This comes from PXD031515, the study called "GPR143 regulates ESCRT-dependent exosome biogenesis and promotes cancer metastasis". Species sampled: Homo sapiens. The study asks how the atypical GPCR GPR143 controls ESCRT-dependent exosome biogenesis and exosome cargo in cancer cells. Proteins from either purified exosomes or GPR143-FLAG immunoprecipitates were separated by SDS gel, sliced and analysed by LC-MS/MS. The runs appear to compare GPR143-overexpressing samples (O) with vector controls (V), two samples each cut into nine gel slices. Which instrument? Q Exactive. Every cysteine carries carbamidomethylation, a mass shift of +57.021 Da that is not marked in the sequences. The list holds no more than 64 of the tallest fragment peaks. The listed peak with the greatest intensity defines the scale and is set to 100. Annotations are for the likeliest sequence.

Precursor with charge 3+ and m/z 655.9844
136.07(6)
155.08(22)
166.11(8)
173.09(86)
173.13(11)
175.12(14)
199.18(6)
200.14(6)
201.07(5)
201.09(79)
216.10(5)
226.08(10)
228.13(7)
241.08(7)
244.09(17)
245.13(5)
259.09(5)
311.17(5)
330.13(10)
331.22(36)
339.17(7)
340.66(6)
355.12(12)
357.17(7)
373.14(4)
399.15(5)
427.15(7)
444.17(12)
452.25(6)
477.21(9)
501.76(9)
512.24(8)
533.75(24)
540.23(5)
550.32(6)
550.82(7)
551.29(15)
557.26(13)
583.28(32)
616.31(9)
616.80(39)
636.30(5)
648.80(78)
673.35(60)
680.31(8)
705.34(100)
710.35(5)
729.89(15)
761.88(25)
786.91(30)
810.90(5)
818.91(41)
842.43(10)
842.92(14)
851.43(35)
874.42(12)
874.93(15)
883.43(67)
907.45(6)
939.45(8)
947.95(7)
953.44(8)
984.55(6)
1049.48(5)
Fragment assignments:
y1 +R: 175.12
y2 +R: 331.22
y2++: 166.11
y5 +M(+15.99)SD: 680.31
y5++: 340.66
y8++ +GTD: 477.21
y9++ +L: 533.75
y10++ +V: 583.28
y11++ +M: 648.80
y12++ +L: 705.34
y13++ +L: 761.88
y14++ +N: 818.91
y15++ +E: 883.43
y16++ +E: 947.95
b2 +AE: 201.09
b3 +E: 330.13
b4 +N: 444.17
b5 +L: 557.26
y5-CH4SO: 616.31
y9-CH4SO++: 501.76
y10-CH4SO++: 551.29
y11-CH4SO++: 616.80
y12-CH4SO++: 673.35
y13-CH4SO++: 729.89
y14-CH4SO++: 786.91
y15-CH4SO++: 851.43
y15-H2O++: 874.42
y15-NH3++: 874.93
b4-NH3: 427.15
b5-NH3: 540.23
a2: 173.09
internal NL-CO: 200.14
internal EN-CO: 216.10
internal EN-H2O: 226.08
internal NL: 228.13
internal EE-H2O: 241.08
internal EN: 244.09
internal LM: 245.13
internal EE: 259.09
internal ENL-H2O: 339.17
internal EEN-H2O: 355.12
internal ENL: 357.17
internal EEN: 373.14
Peptide call: AEENLLMVLGTDM(+15.99)SDRR, probability 0.99
Mods: oxidation on M13 | Formula: C79H136N24O30S2 | Calculated monoisotopic mass: 1964.9296 Da | Share of listed intensity explained: 86% | Backbone bonds with an ion: 12 of 16 | Protein: Conserved oligomeric Golgi complex subunit 4 (COG4, Q9H9E3) | Residues: 247-263 | Observed mass: 1964.931 Da | Stretches of unproven order: G10-D12, M13-D15